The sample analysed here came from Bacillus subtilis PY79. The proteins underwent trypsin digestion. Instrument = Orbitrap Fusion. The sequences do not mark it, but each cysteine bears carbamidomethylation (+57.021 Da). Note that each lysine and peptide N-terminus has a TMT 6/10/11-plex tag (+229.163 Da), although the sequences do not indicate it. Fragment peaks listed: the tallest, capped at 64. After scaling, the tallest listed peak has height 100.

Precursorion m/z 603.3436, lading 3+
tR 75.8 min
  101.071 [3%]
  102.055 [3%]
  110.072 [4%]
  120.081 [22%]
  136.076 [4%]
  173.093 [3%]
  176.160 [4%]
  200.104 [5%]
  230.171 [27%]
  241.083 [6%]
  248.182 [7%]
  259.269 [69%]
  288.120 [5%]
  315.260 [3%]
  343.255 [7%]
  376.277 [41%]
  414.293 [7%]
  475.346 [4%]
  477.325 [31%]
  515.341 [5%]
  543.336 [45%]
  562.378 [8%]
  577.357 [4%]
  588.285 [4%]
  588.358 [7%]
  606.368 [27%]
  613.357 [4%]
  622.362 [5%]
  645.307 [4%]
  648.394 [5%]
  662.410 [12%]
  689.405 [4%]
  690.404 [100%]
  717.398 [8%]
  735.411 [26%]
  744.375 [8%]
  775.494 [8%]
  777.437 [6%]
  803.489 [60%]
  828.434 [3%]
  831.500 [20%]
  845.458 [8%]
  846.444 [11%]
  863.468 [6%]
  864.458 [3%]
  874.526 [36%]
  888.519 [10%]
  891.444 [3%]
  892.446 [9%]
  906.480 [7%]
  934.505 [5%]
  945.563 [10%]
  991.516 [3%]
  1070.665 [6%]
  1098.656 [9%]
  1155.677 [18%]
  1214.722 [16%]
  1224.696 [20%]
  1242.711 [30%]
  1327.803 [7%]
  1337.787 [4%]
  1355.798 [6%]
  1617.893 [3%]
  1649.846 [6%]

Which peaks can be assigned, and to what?
y1 +K 376.277, y2 +T 477.325, y3 +E 606.368, y4 +E 735.411, y5 +Q 863.468, y6 +A 934.505, b1 +L 343.255, b2 +A 414.293, b3 +E 543.336, b4 +F 690.404, b5 +L 803.489, b6 +A 874.526, b7 +A 945.563, y3-H2O 588.358, y4-H2O 717.398, y5-H2O 845.458, y5-NH3 846.444, a1 315.260, a3 515.341, a4 662.410, a5 775.494, int AQ 200.104, imm Q 101.071, imm E 102.055, imm F 120.081, cleaved tag 230.171

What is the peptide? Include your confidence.
LAEFLAAQEETK - 99%

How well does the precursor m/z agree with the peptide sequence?
The error is -2.4 ppm relative to the theoretical m/z of 603.3450.

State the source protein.
Putative teichuronic acid biosynthesis glycosyltransferase TuaH (tuaH, O32267), residues 29 to 40.

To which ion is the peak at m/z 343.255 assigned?
The annotation at m/z 343.255 is b1, which stands for the first residue (L), charge 1+.